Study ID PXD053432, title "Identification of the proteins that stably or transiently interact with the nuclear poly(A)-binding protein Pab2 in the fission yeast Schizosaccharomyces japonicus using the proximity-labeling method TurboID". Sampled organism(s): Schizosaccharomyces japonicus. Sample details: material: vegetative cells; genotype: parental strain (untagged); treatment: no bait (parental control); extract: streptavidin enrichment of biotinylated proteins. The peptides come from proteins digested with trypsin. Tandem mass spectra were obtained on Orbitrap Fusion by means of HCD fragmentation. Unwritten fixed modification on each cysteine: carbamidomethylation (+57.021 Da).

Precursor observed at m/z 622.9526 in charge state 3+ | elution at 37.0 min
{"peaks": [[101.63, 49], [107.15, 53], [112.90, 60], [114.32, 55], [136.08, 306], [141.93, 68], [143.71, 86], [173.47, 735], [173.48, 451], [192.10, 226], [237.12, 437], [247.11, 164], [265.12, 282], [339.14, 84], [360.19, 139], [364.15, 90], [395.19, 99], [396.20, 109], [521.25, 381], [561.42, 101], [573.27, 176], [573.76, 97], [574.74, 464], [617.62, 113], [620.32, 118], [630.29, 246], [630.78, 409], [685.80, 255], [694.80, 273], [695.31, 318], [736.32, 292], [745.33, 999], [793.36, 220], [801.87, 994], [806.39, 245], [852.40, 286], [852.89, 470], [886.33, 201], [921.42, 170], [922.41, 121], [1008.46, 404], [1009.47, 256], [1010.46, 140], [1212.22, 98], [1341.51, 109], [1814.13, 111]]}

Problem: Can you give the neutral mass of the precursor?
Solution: 1865.836 Da, where the mass equals 3 times (m/z − 1.00728).

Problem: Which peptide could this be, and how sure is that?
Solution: YTITEGGHSDWVSCVR
P(correct): 0.99

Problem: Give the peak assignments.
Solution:
521.25	y4
620.32	y5
806.39	y6
921.42	y7
1008.46	y8
573.27	y9²⁺
630.29	y11²⁺
694.80	y12²⁺
745.33	y13²⁺
801.87	y14²⁺
852.40	y15²⁺
265.12	b2
395.19	y6-NH3²⁺
685.80	y12-H2O²⁺
736.32	y13-H2O²⁺
793.36	y14-NH3²⁺
247.11	b2-H2O
360.19	b3-H2O
237.12	a2
339.14	GGHS internal
136.08	Imm-Y
695.31	y12²⁺ M+1
852.89	y15²⁺ M+1

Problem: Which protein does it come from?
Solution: RACK1 Cpc2 (cpc2, B6K8C2), residues 140 to 155.